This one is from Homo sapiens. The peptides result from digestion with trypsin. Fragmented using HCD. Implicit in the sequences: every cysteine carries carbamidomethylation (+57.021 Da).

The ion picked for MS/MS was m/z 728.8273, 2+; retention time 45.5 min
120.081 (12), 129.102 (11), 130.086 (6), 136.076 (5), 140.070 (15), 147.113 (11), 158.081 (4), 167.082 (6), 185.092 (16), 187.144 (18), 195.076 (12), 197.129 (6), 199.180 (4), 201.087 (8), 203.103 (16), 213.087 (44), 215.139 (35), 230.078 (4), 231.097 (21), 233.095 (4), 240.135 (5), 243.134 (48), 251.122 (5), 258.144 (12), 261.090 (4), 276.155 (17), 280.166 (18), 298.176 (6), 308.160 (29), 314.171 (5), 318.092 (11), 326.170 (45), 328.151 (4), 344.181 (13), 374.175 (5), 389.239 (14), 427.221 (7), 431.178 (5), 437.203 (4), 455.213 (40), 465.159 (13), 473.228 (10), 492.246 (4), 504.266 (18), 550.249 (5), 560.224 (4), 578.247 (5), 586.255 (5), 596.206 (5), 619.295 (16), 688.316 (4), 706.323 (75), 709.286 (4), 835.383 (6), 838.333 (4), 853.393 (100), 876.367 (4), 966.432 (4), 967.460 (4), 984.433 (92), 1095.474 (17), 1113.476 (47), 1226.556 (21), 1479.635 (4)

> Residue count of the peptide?
The peptide has 12 residues.

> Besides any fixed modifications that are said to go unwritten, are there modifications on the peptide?
The answer is no.

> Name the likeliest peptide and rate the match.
{"ETLEMFSDDIEK": "very high"}

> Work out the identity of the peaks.
imm F	120.081
y1-H2O	129.102
y1-NH3	130.086
y1	147.113
int TL-CO	187.144
int TL-H2O	197.129
a2	203.103
b2-H2O	213.087
int TL	215.139
b2	231.097
int EM-CO	233.095
int LE	243.134
y2-H2O	258.144
int EM	261.090
y2	276.155
int SDD	318.092
b3-H2O	326.170
b3	344.181
int LEM	374.175
y3	389.239
int SDDI	431.178
b4-H2O	455.213
int FSDD	465.159
b4	473.228
y4	504.266
b5-H2O	586.255
y5	619.295
y6-H2O	688.316
y6	706.323
y7-H2O	835.383
y7	853.393
y8-H2O	966.432
y8	984.433
y9-H2O	1095.474
y9	1113.476
y10	1226.556

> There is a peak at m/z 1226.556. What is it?
For m/z 1226.556, the assignment is y10: the last 10 residues (LEMFSDDIEK), charge 1+.

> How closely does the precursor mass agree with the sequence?
The calculated m/z comes out at 728.8292, for an error of -2.7 ppm.

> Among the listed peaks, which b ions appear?
b2, b3 and b4.

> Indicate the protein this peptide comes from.
E3 ubiquitin-protein ligase RNF10 (RNF10, Q8N5U6), residues 588 to 599.